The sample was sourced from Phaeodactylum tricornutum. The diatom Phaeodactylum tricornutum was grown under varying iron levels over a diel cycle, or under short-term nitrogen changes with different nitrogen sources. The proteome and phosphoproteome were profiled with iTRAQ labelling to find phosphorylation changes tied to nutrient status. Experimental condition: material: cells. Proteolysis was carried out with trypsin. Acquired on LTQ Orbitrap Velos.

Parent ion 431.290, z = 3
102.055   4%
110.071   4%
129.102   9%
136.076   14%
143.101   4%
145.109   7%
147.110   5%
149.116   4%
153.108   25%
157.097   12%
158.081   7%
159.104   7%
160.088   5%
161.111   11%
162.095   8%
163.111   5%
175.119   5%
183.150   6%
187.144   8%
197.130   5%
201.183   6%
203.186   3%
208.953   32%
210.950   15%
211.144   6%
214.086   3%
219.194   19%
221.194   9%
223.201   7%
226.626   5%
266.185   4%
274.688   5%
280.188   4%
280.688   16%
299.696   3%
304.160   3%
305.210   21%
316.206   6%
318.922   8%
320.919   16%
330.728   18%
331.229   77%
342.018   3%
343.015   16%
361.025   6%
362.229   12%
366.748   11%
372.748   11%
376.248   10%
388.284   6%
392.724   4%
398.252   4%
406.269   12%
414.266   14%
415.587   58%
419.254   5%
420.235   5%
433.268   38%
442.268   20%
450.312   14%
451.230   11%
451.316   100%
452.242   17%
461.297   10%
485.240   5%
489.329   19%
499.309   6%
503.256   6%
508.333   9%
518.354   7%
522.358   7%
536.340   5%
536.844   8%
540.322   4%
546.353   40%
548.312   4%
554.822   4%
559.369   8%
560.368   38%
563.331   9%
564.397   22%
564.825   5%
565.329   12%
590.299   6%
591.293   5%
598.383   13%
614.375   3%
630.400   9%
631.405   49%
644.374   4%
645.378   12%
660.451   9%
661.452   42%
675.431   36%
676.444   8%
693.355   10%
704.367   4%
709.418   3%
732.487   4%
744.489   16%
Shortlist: {"(itraq8)-AIAAPLK(itraq8)": "very strong, 99%"}
Elemental formula: C46[13C]14H106N14[15N]2O14 | Calculated mass: 1290.8485 Da | Source protein: Nop domain-containing protein (PHATRDRAFT_19552, B7FW92) | Position in protein: 97-103 | Precursor neutral mass: 1290.848 Da | Stretches of unproven order: none
Peak annotations:
451.32,y1
564.40,y2
661.45,y3
331.23,y3 2+
732.49,y4
366.75,y4 2+
376.25,b1
489.33,b2
560.37,b3
631.41,b4
305.21,cleaved tag